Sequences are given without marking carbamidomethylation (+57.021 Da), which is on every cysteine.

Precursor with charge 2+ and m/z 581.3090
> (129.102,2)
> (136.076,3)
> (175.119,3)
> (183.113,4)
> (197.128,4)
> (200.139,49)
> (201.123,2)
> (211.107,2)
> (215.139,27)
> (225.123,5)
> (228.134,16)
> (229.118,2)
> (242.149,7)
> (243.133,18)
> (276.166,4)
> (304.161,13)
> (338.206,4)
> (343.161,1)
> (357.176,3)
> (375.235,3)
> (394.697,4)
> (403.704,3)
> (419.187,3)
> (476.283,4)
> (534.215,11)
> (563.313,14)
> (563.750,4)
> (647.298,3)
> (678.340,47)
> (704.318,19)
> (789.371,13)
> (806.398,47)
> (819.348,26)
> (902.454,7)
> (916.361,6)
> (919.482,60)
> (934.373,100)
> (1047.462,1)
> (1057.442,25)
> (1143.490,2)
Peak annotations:
175.119: y1 +R
276.166: y2 +T
375.235: y3 +V
476.283: y4 +T
563.313: y5 +S
678.340: y6 +D
806.398: y7 +Q
403.704: y7²⁺
919.482: y8 +L
243.133: b2 +EI
789.371: y7-NH3
394.697: y7-H2O²⁺
902.454: y8-NH3
225.123: b2-H2O
338.206: b3-H2O
215.139: a2
183.113: TV-H2O internal
201.123: TV internal
242.149: LQ internal
357.176: LQD internal
Proposed sequence: EILQDSTVTR
Posterior probability: 99%
Alternatives: none in contention
Precursor mass error: -0.2 ppm
Order not shown by the fragments: E1-I2

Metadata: Digestion of the proteins employed trypsin. These spectra were measured on Orbitrap Fusion Lumos. Charge deconvolution was applied to those fragments whose charge was readable.